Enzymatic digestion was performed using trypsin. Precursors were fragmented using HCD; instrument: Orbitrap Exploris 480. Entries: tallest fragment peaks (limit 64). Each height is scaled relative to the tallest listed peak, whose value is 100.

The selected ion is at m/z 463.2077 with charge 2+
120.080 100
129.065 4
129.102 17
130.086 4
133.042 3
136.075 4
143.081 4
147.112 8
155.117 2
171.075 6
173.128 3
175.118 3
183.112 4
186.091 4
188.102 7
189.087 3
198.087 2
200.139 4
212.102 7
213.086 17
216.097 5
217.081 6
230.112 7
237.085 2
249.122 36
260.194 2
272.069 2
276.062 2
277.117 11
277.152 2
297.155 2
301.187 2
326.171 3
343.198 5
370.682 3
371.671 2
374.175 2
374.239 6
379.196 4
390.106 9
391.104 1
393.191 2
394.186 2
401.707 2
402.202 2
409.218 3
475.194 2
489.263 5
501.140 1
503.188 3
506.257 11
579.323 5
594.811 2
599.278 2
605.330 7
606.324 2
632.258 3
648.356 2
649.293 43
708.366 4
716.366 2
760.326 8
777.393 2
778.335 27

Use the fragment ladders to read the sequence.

The neutral mass of the precursor (m/z 463.2077, 2+) is 924.401 Da.

We read the y series from the C-terminus, starting from water plus a proton (19.018):
y1 147.112: +128.094 = K
y2 260.194: +113.082 = L/I
y3 374.239: +114.045 = N
y4 489.263: +115.024 = D
y5 649.293: +160.030 = C(+57.02)
y6 778.335: +129.042 = E
The gap from the last y ion to the whole peptide (MH+) is 147.07, which corresponds to F

The peptide assignment is FEC[Carbamidomethyl]DNLK, for which the calculated mass is 924.401 Da. The masses do not tell L from I, so that choice is not read from the ladders.

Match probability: 0.99
Peak labels: 120.08 F immonium, 129.10 y1-H2O, 130.09 y1-NH3, 133.04 C(cam) immonium, 147.11 y1, 249.12 a2, 260.19 y2, 276.06 int(C[Carbamidomethyl]D), 277.12 b2, 374.24 y3, 390.11 int(C[Carbamidomethyl]DN), 489.26 y4, 503.19 int(C[Carbamidomethyl]DNL), 649.29 y5, 760.33 y6-H2O, 778.34 y6